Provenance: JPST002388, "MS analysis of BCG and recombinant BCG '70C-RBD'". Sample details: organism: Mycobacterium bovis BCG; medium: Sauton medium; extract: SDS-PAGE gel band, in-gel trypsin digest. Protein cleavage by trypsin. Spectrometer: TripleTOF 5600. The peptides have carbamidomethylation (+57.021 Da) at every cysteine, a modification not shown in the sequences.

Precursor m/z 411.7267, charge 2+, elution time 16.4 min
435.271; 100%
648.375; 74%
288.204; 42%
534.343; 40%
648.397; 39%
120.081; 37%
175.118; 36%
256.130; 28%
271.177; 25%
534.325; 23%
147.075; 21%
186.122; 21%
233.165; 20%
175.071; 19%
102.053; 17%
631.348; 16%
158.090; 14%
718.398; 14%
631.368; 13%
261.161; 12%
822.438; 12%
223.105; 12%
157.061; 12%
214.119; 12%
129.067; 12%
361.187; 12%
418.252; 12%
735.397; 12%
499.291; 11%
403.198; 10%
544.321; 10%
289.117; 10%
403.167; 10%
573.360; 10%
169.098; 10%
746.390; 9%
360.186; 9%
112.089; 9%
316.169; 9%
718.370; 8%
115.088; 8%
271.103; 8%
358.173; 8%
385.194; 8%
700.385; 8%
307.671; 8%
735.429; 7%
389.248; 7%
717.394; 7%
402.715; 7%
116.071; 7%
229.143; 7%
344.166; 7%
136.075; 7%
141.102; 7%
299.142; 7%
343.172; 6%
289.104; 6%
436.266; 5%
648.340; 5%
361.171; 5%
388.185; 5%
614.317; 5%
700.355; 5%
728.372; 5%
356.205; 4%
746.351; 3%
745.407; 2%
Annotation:
175.118,y1+
288.204,y2+
435.271,y3+
534.343,y4+
648.375,y5+
735.429,y6+
175.071,b2+
289.117,b3+
388.185,b4+
648.340,b6+
158.090,y1-NH3+
271.177,y2-NH3+
418.252,y3-NH3+
631.348,y5-NH3+
717.394,y6-H2O+
718.398,y6-NH3+
157.061,b2-H2O+
271.103,b3-H2O+
147.075,a2+
402.715,prec-H2O++
214.119,int NV
233.165,int FL-CO
261.161,int FL
361.187,int NVF
120.081,imm F
Leading candidate: SSNVFLR
Confidence: high, 99%
Theoretical neutral mass: 821.4396 Da
Error: -0.9 ppm
Matched intensity: 57%
Bond coverage: 6 of 6
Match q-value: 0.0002
Neutral mass: 821.439 Da